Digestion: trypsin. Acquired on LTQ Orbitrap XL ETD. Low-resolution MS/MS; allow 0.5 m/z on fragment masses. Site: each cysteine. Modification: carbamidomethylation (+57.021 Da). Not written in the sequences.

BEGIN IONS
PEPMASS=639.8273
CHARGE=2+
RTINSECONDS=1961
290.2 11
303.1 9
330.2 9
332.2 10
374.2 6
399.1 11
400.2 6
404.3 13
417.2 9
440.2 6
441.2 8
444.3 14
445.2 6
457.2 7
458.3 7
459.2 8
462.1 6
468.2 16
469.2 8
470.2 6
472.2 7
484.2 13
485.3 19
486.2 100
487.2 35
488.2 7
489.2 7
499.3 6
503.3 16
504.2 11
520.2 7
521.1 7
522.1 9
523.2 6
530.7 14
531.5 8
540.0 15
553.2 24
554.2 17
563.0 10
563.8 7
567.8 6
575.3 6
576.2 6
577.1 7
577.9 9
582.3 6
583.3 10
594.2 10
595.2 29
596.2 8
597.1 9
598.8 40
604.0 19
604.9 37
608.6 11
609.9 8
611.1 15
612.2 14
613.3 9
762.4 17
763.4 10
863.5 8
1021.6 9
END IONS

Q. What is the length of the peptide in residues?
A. Its length is 12 residues.

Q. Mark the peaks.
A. 303.1 [y3]; 399.1 [b4-NH3]; 404.3 [y4]; 485.3 [y5-H2O]; 486.2 [y5-NH3]; 487.2 [y5-NH3 M+1]; 499.3 [b5-H2O]; 503.3 [y5]; 540.0 [y10++]; 762.4 [y7]; 763.4 [y7 M+1]; 863.5 [y8]

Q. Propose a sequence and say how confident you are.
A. SLNTTCVVTAGR
Est. probability: 0.99

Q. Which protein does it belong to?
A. RNA cytidine acetyltransferase (TCDM_05153, V5BJF5), residues 300 to 311.

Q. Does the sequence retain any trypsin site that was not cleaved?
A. No missed cleavages.

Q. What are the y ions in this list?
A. y3, y4, y5, y7, y8 and y10.

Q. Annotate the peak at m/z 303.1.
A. m/z 303.1 is assigned as y3, that is, the last 3 residues (AGR), charge 1+.